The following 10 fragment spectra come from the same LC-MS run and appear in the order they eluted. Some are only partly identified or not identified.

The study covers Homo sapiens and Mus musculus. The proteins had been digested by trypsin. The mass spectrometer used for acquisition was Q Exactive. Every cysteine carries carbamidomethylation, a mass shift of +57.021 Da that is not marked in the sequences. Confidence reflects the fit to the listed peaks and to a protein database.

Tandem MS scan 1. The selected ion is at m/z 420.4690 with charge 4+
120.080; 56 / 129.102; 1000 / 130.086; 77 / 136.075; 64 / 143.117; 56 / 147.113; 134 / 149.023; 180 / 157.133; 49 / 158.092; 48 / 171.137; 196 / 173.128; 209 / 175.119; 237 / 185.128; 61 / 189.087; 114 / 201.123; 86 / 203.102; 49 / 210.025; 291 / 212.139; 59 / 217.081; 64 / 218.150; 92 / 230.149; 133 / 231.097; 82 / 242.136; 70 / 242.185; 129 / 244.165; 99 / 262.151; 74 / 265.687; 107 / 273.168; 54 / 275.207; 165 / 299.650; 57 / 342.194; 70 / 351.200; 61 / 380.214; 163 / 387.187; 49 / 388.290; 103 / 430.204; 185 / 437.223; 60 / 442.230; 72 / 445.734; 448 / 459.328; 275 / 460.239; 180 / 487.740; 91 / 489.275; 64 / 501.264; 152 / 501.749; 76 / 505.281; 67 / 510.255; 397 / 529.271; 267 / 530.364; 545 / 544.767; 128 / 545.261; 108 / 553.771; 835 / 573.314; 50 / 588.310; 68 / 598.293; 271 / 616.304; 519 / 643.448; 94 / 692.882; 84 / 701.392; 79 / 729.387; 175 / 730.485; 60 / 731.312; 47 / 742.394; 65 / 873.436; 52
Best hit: TKTEISEMNRNISR [confident]
PTMs: none
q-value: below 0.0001
From protein: Keratin, type II cytoskeletal 8 (KRT8, P05787)
Residues: 303-316
Marked peaks: 158.092 [y1-NH3] | 175.119 [y1] | 212.139 [b2-H2O] | 230.149 [b2] | 262.151 [y2] | 380.214 [y6 2+] | 437.223 [y7-NH3 2+] | 442.230 [b4-H2O] | 445.734 [y7 2+] | 460.239 [b4] | 489.275 [y4] | 510.255 [y8 2+] | 544.767 [y9-H2O 2+] | 545.261 [y9-NH3 2+] | 553.771 [y9 2+] | 742.394 [y6-NH3] | 873.436 [y7-NH3]

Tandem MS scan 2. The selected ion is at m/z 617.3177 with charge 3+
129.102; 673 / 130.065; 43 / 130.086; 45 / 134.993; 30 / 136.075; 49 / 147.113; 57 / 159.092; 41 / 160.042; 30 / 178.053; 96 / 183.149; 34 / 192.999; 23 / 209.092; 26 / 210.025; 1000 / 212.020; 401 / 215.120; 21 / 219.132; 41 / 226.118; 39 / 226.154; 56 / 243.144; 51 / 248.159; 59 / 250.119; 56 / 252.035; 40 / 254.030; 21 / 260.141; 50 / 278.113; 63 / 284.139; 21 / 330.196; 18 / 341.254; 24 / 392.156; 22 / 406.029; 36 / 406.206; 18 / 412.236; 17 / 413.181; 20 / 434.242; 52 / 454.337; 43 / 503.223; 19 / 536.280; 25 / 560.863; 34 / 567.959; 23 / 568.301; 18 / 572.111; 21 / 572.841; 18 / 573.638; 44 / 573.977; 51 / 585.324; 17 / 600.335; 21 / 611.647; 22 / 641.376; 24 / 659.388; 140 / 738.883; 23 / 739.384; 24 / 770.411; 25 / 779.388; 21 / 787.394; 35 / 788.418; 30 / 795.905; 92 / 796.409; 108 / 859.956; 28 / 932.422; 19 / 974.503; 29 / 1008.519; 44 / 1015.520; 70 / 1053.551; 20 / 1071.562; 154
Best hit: MKNYNKPWEPKWTK [confident]
PTMs: none
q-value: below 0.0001
From protein: ATP synthase F(0) complex subunit 8 (MT-ATP8, P03928)
Residues: 44-57
Marked peaks: 129.102 [y1-H2O] | 130.086 [y1-NH3] | 136.075 [imm(Y)] | 147.113 [y1] | 159.092 [imm(W)] | 248.159 [y2] | 260.141 [b2] | 330.196 [y5 2+] | 392.156 [NYN internal] | 406.206 [KNY internal] | 412.236 [KPW internal] | 413.181 [PWE internal] | 434.242 [y3] | 536.280 [y8 2+] | 573.638 [y13 3+] | 573.977 [y13 3+ isotope] | 600.335 [y9 2+] | 611.647 [precursor-NH3 3+] | 641.376 [y5-H2O] | 659.388 [y5] | 738.883 [y11 2+] | 739.384 [y11 2+ isotope] | 770.411 [y6-H2O] | 779.388 [b6] | 787.394 [y12-NH3 2+] | 788.418 [y6] | 795.905 [y12 2+] | 796.409 [y12 2+ isotope] | 859.956 [y13 2+] | 974.503 [y7] | 1053.551 [y8-H2O] | 1071.562 [y8]

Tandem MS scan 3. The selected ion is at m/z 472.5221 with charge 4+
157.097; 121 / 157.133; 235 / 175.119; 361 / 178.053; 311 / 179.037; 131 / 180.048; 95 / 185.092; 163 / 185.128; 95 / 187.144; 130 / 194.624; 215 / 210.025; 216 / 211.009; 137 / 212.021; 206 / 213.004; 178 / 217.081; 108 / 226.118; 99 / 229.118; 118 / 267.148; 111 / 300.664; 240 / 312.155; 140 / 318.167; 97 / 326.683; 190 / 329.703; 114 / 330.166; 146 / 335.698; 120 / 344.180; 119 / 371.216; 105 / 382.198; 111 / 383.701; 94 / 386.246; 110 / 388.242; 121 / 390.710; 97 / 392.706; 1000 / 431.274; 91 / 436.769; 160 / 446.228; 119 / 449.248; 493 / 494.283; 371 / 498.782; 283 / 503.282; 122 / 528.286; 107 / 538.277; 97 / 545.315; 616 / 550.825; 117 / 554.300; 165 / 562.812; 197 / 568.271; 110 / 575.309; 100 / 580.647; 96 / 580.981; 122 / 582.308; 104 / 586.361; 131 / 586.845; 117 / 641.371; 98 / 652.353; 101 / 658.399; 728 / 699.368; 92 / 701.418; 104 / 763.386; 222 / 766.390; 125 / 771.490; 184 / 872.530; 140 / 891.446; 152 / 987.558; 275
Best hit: QTGKTSIAIDTIINQKR [confident]
PTMs: none
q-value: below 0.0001
Marked peaks: 175.119 [y1] | 312.155 [IDT-H2O internal] | 329.703 [y5 2+] | 330.166 [IDT internal] | 386.246 [y6 2+] | 431.274 [y3] | 436.769 [y7 2+] | 494.283 [y8 2+] | 528.286 [y4-NH3] | 545.315 [y4] | 550.825 [y9 2+] | 641.371 [y5-NH3] | 658.399 [y5] | 699.368 [b7-NH3] | 771.490 [y6] | 872.530 [y7] | 987.558 [y8]

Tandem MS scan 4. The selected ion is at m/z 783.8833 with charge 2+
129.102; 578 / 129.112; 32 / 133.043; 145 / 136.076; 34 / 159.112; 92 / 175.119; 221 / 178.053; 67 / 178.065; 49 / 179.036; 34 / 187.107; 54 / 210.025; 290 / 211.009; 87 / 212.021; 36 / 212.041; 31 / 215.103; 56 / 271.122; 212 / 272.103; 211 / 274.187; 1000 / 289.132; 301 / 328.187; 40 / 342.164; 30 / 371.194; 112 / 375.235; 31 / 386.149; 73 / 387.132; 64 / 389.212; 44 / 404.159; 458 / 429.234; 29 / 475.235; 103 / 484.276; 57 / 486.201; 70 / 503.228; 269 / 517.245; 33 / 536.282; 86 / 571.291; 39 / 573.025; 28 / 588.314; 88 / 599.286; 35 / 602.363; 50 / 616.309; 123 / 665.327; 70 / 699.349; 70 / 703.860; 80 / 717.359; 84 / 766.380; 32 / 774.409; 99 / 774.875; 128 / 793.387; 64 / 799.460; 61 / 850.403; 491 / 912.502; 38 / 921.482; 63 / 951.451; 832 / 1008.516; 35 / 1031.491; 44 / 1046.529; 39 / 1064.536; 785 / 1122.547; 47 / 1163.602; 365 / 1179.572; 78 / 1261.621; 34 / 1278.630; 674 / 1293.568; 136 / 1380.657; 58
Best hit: CKDVLTGQEFDVR [confident]
PTMs: only the fixed ones
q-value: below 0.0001
Marked peaks: 129.112 [imm(R)] | 133.043 [a1] | 175.119 [y1] | 187.107 [DV-CO internal] | 215.103 [DV internal] | 271.122 [b2-H2O] | 272.103 [b2-NH3] | 274.187 [y2] | 289.132 [b2] | 328.187 [DVL internal] | 386.149 [b3-H2O] | 387.132 [b3-NH3] | 389.212 [y3] | 404.159 [b3] | 429.234 [DVLT internal] | 475.235 [a4] | 486.201 [b4-NH3] | 503.228 [b4] | 536.282 [y4] | 588.314 [a5] | 599.286 [b5-NH3] | 616.309 [b5] | 665.327 [y5] | 699.349 [b6-H2O] | 703.860 [y12 2+] | 717.359 [b6] | 774.875 [precursor-H2O 2+] | 793.387 [y6] | 850.403 [y7] | 951.451 [y8] | 1046.529 [y9-H2O] | 1064.536 [y9] | 1163.602 [y10] | 1278.630 [y11] | 1293.568 [b11]

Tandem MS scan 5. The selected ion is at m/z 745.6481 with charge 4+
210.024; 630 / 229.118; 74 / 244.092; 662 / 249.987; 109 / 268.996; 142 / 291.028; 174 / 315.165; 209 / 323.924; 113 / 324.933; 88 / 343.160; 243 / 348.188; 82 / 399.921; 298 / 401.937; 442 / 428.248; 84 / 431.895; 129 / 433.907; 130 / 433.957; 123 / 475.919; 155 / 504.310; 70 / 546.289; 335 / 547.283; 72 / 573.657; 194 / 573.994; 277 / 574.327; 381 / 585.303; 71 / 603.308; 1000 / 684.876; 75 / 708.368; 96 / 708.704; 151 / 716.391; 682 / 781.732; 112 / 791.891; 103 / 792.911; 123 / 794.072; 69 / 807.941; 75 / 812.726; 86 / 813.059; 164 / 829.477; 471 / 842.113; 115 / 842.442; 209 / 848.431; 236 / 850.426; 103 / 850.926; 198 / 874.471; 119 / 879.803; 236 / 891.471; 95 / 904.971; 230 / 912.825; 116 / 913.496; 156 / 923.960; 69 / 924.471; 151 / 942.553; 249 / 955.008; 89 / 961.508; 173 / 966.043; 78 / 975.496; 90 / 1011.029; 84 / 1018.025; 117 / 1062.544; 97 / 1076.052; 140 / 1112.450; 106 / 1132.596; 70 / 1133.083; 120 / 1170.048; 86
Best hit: GGEVLDSSHDDIKLEKSNILLLGPTGSGK [fairly confident]
PTMs: none
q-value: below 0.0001
From protein: ATP-dependent clpX-like chaperone, mitochondrial (CLPX, O76031)
Residues: 271-299
Marked peaks: 244.092 [b3] | 315.165 [a4] | 343.160 [b4] | 348.188 [y4] | 428.248 [SNIL internal] | 546.289 [y6] | 585.303 [y7-H2O] | 603.308 [y7] | 684.876 [y26 4+] | 716.391 [y8] | 829.477 [y9] | 842.113 [y24 3+] | 842.442 [y24 3+ isotope] | 879.803 [y25 3+] | 912.825 [y26 3+] | 942.553 [y10] | 1076.052 [b20 2+] | 1112.450 [b11] | 1132.596 [b21 2+]

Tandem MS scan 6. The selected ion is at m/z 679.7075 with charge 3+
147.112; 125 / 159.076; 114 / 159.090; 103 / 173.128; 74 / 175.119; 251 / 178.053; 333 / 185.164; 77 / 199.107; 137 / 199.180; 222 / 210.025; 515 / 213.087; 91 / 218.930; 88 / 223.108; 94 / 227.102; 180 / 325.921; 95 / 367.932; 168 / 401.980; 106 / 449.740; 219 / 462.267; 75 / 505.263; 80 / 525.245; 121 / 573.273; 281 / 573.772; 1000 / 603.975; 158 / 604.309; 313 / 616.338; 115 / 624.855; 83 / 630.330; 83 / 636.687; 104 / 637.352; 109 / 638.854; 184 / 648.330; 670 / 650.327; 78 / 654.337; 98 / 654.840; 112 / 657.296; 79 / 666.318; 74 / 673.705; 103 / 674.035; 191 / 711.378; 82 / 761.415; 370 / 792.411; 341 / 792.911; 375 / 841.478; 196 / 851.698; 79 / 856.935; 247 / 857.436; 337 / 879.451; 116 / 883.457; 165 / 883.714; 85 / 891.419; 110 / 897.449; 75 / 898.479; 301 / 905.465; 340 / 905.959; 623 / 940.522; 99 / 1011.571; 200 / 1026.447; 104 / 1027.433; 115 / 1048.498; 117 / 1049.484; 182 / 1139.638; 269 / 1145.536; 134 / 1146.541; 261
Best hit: ETRLVLEVAQHLGESTVR [fairly confident]
PTMs: none
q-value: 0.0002
From protein: ATP synthase F(1) complex subunit beta, mitochondrial (ATP5F1B, P06576)
Residues: 92-109
Marked peaks: 175.119 [y1] | 213.087 [b2-H2O] | 449.740 [y8 2+] | 462.267 [y4] | 638.854 [b11 2+] | 648.330 [y6] | 654.337 [y12-H2O 2+] | 654.840 [y12-H2O 2+ isotope] | 673.705 [precursor-H2O 3+] | 674.035 [precursor-NH3 3+] | 711.378 [y13-NH3 2+] | 761.415 [y7] | 841.478 [b7] | 898.479 [y8] | 1139.638 [b10]

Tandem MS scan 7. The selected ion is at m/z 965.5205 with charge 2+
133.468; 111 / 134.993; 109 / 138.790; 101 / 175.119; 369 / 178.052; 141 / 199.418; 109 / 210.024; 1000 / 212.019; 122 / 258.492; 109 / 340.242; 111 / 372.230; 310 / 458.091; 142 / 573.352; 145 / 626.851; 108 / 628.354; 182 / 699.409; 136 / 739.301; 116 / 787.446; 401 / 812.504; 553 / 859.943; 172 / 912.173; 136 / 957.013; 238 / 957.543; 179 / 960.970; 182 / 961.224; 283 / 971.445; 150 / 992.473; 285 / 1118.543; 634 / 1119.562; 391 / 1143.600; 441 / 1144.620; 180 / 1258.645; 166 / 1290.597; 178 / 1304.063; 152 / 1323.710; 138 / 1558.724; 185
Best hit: FIRGVVDSEDIPLNLSR [tentative] or FIRGVVDSEDLPLNISR [tentative]
The I/L forms fit the peaks equally well.
Marked peaks (top candidate): 175.119 [y1] | 573.352 [b5] | 699.409 [y6] | 787.446 [b7] | 812.504 [y7] | 957.013 [precursor-NH3 2+] | 1118.543 [b10] | 1143.600 [y10] | 1258.645 [y11]

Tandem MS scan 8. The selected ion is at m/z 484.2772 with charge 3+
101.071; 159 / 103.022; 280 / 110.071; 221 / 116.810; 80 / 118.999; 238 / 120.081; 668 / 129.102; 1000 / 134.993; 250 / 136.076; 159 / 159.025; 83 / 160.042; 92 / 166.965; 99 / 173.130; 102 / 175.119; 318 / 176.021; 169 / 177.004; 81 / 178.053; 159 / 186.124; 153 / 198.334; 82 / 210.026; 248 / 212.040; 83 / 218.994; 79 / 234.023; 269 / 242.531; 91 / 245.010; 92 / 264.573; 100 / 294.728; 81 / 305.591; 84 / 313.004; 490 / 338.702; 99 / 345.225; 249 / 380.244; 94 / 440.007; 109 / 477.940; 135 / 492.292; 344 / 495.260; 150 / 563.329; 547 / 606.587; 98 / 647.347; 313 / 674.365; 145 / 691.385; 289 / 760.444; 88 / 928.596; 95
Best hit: GVGKSAFLQAFLGR [fairly confident]
PTMs: none
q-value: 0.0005
From protein: Mitochondrial Rho GTPase 2 (RHOT2, Q8IXI1)
Residues: 426-439
Marked peaks: 101.071 [imm(Q)] | 120.081 [imm(F)] | 129.102 [a2] | 175.119 [y1] | 186.124 [a3] | 345.225 [y3] | 492.292 [y4] | 563.329 [y5] | 647.347 [b7] | 674.365 [y6-NH3] | 691.385 [y6] | 760.444 [b8]

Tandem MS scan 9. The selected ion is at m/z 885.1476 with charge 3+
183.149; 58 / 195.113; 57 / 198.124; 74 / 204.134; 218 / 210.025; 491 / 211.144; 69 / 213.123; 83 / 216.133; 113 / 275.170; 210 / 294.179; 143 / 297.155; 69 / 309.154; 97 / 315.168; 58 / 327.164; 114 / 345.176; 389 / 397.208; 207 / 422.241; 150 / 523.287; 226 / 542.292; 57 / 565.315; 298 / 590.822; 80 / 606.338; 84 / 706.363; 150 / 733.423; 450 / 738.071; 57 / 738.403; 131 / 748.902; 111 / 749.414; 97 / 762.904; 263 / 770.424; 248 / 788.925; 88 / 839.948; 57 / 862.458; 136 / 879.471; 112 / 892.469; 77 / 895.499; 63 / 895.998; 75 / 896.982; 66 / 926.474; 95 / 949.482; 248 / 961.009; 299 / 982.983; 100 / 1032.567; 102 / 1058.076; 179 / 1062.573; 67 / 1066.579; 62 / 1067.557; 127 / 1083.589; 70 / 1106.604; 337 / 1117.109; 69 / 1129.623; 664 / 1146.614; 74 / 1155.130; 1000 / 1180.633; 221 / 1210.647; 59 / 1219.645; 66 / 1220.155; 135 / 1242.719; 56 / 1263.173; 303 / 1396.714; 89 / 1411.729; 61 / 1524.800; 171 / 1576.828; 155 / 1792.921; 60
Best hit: KSEPPPLDRVYEIPGLEPITFAGK [confident]
PTMs: none
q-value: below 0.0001
From protein: Large ribosomal subunit protein mL37 (MRPL37, Q9BZE1)
Residues: 40-63
Marked peaks: 183.149 [PL-CO internal] | 195.113 [PP internal] | 198.124 [b2-H2O] | 204.134 [y2] | 211.144 [PL internal] | 216.133 [b2] | 275.170 [y3] | 327.164 [b3-H2O] | 345.176 [b3] | 397.208 [EIPG internal] | 422.241 [y4] | 523.287 [y5] | 565.315 [y11 2+] | 706.363 [b12 2+] | 733.423 [y7] | 749.414 [b7] | 762.904 [b13 2+] | 770.424 [y21 3+] | 839.948 [b15 2+] | 862.458 [y8] | 879.471 [precursor-NH3 3+] | 895.499 [y16 2+] | 895.998 [y16 2+ isotope] | 961.009 [b17 2+] | 1032.567 [y10] | 1058.076 [y19 2+] | 1106.604 [y20 2+] | 1129.623 [y11] | 1146.614 [y21-NH3 2+] | 1155.130 [y21 2+] | 1210.647 [y22-H2O 2+] | 1219.645 [y22 2+] | 1220.155 [y22 2+ isotope] | 1242.719 [y12] | 1263.173 [y23 2+] | 1411.729 [b12] | 1524.800 [b13]

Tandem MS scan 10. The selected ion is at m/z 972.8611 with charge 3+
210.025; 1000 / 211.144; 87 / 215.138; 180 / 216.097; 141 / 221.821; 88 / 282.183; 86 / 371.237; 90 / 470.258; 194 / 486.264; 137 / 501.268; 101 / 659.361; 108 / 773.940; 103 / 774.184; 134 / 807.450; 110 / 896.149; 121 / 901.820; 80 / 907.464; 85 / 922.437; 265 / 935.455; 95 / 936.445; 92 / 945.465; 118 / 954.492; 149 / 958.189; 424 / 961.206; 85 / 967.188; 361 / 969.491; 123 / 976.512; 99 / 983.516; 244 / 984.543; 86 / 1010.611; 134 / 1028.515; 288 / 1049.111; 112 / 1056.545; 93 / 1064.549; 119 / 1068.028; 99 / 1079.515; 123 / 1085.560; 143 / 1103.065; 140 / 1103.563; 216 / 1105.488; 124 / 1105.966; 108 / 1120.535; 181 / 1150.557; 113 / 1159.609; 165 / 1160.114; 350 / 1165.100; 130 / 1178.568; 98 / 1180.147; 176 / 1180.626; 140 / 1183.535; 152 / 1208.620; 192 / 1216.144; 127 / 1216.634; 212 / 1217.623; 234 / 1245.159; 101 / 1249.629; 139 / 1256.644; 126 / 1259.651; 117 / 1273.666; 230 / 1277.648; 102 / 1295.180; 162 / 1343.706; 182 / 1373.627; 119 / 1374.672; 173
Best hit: TIRDIIALNPLYRESVLQMMQAGQR [fairly confident]
PTMs: none
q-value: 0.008
Marked peaks: 215.138 [b2] | 371.237 [b3] | 486.264 [b4] | 945.465 [y16-NH3 2+] | 967.188 [precursor-NH3 3+] | 1010.611 [b9] | 1103.065 [y19 2+] | 1103.563 [y19 2+ isotope] | 1159.609 [y20 2+] | 1160.114 [y20 2+ isotope] | 1216.144 [y21 2+] | 1273.666 [y22 2+]